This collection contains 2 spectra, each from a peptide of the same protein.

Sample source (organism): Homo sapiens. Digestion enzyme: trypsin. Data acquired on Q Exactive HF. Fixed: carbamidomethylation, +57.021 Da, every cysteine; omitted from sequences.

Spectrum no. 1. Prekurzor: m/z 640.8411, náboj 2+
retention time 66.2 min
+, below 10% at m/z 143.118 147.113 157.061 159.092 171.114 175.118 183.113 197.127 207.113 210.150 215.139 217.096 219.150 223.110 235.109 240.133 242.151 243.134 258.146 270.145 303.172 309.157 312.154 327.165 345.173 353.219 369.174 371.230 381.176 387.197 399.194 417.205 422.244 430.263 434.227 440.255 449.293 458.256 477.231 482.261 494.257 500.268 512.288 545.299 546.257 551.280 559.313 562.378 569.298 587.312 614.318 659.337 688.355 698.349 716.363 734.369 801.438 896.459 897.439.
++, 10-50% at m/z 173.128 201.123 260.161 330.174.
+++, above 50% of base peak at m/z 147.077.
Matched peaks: {"y_1 +Q": 147.08, "y_2 +L": 260.16, "y_4 +SS": 434.23, "b_2 +FS": 235.11, "b_4 +LE": 477.23, "b_7 +SLG": 734.37, "y_2-H2O": 242.15, "y_2-NH3": 243.13, "y_4-NH3": 417.21, "y_6-NH3": 587.31, "b_2-H2O": 217.10, "b_5-H2O": 546.26, "b_6-H2O": 659.34, "b_7-H2O": 716.36, "a_2": 207.11, "internal LG-CO": 143.12, "internal LG": 171.11, "internal SL-CO": 173.13, "internal SL-H2O": 183.11, "internal SL": 201.12, "internal SLG-H2O": 240.13, "internal SLG": 258.15, "internal SLGI": 371.23}
Likeliest peptide: FSLESLGISSLQ
ID confidence: high

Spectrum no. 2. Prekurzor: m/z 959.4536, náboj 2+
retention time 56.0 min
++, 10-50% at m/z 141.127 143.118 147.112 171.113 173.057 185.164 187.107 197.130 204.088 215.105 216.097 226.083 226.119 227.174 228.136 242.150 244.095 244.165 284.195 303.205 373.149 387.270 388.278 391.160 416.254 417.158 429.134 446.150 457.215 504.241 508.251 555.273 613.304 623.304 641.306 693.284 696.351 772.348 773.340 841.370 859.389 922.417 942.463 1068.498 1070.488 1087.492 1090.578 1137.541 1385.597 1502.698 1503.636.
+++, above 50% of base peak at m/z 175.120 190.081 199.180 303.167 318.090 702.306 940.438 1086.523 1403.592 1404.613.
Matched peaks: {"y_2 +GN": 190.08, "y_3 +L": 303.17, "y_4 +L": 416.25, "b_2 +EN": 244.10, "b_3 +F": 391.16, "b_4 +L": 504.24, "b_5 +H": 641.31, "b_6 +M": 772.35, "b_7 +S": 859.39, "b_9 +VQ": 1086.52, "b_12 +SDD": 1403.59, "b_12++": 702.31, "y_2-NH3": 173.06, "y_9-H2O": 942.46, "b_2-H2O": 226.08, "b_3-H2O": 373.15, "b_5-H2O": 623.30, "b_7-H2O": 841.37, "b_8-H2O": 940.44, "b_9-H2O": 1068.50, "b_12-H2O": 1385.60, "b_12-H2O++": 693.28, "a_2": 216.10, "internal LG-CO": 143.12, "internal LG": 171.11, "internal SV": 187.11, "internal DV": 215.11, "internal VQ": 228.14, "internal LLG": 284.20}
Likeliest peptide: ENFLHMSVQSDDVLLGN
ID confidence: high

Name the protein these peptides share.
Protein-glutamine gamma-glutamyltransferase 4 (TGM4, P49221).

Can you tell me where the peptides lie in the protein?
ENFLHMSVQSDDVLLGN (470-486), FSLESLGISSLQ (622-633).

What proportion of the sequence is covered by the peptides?
4%, that is 29 of 684 residues.